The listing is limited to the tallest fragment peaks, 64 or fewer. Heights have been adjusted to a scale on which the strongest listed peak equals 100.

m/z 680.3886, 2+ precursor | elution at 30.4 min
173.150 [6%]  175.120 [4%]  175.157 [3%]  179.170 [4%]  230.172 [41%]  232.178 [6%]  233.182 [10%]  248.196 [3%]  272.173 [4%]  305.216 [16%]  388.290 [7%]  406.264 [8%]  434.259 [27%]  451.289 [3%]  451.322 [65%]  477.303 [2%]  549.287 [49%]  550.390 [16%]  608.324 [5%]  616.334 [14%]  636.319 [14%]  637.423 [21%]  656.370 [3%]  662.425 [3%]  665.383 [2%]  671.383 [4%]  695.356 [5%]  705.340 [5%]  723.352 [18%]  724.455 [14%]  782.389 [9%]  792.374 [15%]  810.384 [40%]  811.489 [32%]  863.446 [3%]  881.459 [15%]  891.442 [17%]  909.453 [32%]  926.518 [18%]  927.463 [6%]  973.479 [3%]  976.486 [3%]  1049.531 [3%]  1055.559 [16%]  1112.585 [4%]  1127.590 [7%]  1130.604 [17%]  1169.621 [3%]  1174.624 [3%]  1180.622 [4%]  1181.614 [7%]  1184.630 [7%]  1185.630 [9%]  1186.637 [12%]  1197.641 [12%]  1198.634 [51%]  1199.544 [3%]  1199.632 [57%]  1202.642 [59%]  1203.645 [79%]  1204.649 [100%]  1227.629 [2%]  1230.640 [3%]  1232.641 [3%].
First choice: [TMTpro]-EDSSSVK[TMTpro] (99%)
Modifications: a TMTpro tag on the N-terminus and a TMTpro tag on K7
Theoretical neutral mass: 1358.7539 Da
Share of listed intensity explained: 43%
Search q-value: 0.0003
Source protein: Synergin gamma (Synrg, Q5SV85)
Location: 797-803
Species: Mus musculus
Precursor neutral mass: 1358.763 Da
Peak identities:
m/z 451.322: y1
m/z 550.390: y2
m/z 637.423: y3
m/z 724.455: y4
m/z 811.489: y5
m/z 926.518: y6
m/z 434.259: b1
m/z 549.287: b2
m/z 636.319: b3
m/z 723.352: b4
m/z 810.384: b5
m/z 909.453: b6
m/z 705.340: b4-H2O
m/z 792.374: b5-H2O
m/z 891.442: b6-H2O
m/z 406.264: a1
m/z 608.324: a3
m/z 695.356: a4
m/z 782.389: a5
m/z 881.459: a6
m/z 671.383: prec-H2O 2+
m/z 305.216: tag ion

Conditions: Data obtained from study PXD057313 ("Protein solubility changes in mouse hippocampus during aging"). Sampled organism(s): Mus musculus. Recorded for this sample: run type: fraction series; material: hippocampus; fraction: 27. Proteins were cut into peptides with trypsin. Instrument used: Orbitrap Exploris 480. Fragmentation used: HCD.